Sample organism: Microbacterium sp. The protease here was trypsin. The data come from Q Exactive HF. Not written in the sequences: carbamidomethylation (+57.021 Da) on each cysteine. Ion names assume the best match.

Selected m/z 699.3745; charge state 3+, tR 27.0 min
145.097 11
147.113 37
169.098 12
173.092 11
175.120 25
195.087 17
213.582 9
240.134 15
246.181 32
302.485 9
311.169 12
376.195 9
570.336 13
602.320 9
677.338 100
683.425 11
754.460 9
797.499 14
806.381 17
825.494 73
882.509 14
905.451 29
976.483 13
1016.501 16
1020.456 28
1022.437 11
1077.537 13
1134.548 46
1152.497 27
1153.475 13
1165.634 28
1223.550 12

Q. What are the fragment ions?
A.
- 175.120: y1 +R
- 376.195: y3 +NS
- 677.338: y6 +PGF
- 806.381: y7 +E
- 905.451: y8 +V
- 976.483: y9 +A
- 1077.537: y10 +T
- 1134.548: y11 +G
- 570.336: b6
- 683.425: b7 +I
- 754.460: b8 +A
- 825.494: b9 +A
- 797.499: a9
- 145.097: internal TA-CO
- 173.092: internal TA
- 195.087: internal HG

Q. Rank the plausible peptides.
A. RVTGGVIAAHGTAVEPGFNSR
Match confidence: 99%

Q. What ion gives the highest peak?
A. Peak m/z 677.338 -> y6: the last 6 residues (PGFNSR), charge 1+.